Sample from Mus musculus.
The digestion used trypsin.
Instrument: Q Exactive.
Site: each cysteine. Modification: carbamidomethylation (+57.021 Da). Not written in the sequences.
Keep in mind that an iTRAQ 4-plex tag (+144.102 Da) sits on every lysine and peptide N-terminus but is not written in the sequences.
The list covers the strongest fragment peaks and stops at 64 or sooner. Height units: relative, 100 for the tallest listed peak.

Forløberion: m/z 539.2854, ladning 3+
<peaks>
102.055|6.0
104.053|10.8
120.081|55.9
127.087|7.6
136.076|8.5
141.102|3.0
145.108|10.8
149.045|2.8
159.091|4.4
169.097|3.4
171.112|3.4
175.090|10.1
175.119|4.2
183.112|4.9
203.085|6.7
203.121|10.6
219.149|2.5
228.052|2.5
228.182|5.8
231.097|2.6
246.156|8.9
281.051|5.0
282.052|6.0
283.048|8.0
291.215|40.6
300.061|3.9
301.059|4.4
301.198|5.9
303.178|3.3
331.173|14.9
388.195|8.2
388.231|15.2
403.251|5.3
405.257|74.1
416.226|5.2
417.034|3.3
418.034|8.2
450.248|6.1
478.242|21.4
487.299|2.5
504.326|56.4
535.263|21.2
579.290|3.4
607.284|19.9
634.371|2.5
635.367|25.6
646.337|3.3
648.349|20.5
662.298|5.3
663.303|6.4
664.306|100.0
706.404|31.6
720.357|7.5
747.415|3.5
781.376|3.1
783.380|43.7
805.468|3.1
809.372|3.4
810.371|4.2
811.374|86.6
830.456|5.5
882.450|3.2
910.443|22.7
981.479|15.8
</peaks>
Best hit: GEFEGFVAMVNK [almost certain]
PTMs: only the fixed ones
Calculated mass: 1614.8319 Da
Precursor mass error: +1.5 ppm
Bonds covered: 10 of 11
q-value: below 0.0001
Residues whose order the peaks leave open: G1-E2
Fragment annotation:
<peaks>
102.055|6.0 imm(E)
104.053|10.8 imm(M)
120.081|55.9 imm(F)
127.087|7.6 unassigned
136.076|8.5 unassigned
141.102|3.0 unassigned
145.108|10.8 cleaved tag
149.045|2.8 unassigned
159.091|4.4 unassigned
169.097|3.4 unassigned
171.112|3.4 internal VA
175.090|10.1 internal AM-28
175.119|4.2 unassigned
183.112|4.9 unassigned
203.085|6.7 internal AM
203.121|10.6 unassigned
219.149|2.5 unassigned
228.052|2.5 unassigned
228.182|5.8 unassigned
231.097|2.6 unassigned
246.156|8.9 unassigned
281.051|5.0 unassigned
282.052|6.0 unassigned
283.048|8.0 unassigned
291.215|40.6 y1
300.061|3.9 unassigned
301.059|4.4 unassigned
301.198|5.9 unassigned
303.178|3.3 a2
331.173|14.9 b2
388.195|8.2 unassigned
388.231|15.2 y2-17
403.251|5.3 unassigned
405.257|74.1 y2
416.226|5.2 unassigned
417.034|3.3 unassigned
418.034|8.2 unassigned
450.248|6.1 a3
478.242|21.4 b3
487.299|2.5 y3-17
504.326|56.4 y3
535.263|21.2 unassigned
579.290|3.4 a4
607.284|19.9 b4
634.371|2.5 unassigned
635.367|25.6 y4
646.337|3.3 unassigned
648.349|20.5 unassigned
662.298|5.3 unassigned
663.303|6.4 unassigned
664.306|100.0 b5
706.404|31.6 y5
720.357|7.5 unassigned
747.415|3.5 unassigned
781.376|3.1 unassigned
783.380|43.7 a6
805.468|3.1 y6
809.372|3.4 unassigned
810.371|4.2 unassigned
811.374|86.6 b6
830.456|5.5 unassigned
882.450|3.2 a7
910.443|22.7 b7
981.479|15.8 b8
</peaks>